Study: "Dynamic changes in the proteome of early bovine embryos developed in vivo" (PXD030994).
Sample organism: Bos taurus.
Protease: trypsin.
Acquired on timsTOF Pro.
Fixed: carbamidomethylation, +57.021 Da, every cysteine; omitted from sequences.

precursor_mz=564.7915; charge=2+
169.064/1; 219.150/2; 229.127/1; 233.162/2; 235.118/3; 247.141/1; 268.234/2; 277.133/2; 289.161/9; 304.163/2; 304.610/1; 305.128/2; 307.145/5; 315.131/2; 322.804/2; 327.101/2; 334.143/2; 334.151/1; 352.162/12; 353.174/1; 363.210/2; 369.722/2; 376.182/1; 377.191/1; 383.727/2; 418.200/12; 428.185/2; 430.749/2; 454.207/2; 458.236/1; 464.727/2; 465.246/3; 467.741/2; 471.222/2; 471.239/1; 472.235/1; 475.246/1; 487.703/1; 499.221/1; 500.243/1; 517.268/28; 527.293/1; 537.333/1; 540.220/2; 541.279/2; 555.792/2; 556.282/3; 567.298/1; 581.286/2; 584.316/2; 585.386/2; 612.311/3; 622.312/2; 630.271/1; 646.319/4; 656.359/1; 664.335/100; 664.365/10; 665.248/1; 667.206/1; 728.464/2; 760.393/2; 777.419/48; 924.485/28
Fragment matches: 247.141 -> internal FV | 289.161 -> y3 | 334.151 -> b3-H2O | 352.162 -> b3 | 376.182 -> internal FVE | 418.200 -> y4 | 465.246 -> b4 | 500.243 -> y5-NH3 | 517.268 -> y5 | 556.282 -> prec-NH3 2+ | 584.316 -> a5 | 612.311 -> b5 | 646.319 -> y6-H2O | 664.335 -> y6 | 760.393 -> y7-NH3 | 777.419 -> y7 | 924.485 -> y8
Sequences that fit:
- GFFLFVEGGR (prob. 0.99)
Mods: none
Formula: C55H77N13O13
Matched intensity: 74%
Bonds covered: 6 of 9
Stretches of unproven order: G1-F2, G8-R10